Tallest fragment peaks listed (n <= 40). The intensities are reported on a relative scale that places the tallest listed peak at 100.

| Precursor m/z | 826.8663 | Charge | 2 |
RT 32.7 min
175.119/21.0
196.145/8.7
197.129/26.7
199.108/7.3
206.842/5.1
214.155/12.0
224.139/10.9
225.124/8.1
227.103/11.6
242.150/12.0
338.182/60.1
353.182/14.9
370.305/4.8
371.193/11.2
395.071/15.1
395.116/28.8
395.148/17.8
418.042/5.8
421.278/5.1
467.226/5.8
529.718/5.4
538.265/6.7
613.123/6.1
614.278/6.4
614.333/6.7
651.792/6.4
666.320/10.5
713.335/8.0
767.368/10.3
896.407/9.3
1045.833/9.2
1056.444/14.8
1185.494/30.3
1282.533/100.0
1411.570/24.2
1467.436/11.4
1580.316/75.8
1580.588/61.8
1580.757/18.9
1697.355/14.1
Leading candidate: QLEPEC(+57.02)ETQAEYR
How sure: secure
Modified residues: carbamidomethylation on C6
Monoisotopic mass: 1651.7148 Da
Matched intensity: 52%
From protein: WD repeat-containing protein 47 (A0A3Q0KSQ9)
Precursor neutral mass: 1651.718 Da
Assigned peaks: 175.119 -> y1; 199.108 -> internal EP-CO; 214.155 -> a2; 224.139 -> b2-H2O; 225.124 -> b2-NH3; 227.103 -> internal EP; 242.150 -> b2; 338.182 -> y2; 353.182 -> b3-H2O; 371.193 -> b3; 467.226 -> y3; 538.265 -> y4; 666.320 -> y5; 767.368 -> y6; 896.407 -> y7; 1056.444 -> y8; 1185.494 -> y9; 1282.533 -> y10; 1411.570 -> y11

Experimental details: The sample was taken from Schistosoma mansoni. Sample details: material: esophageal fragment; time: adult, 45 days after mouse infection. The peptides come from proteins digested with trypsin.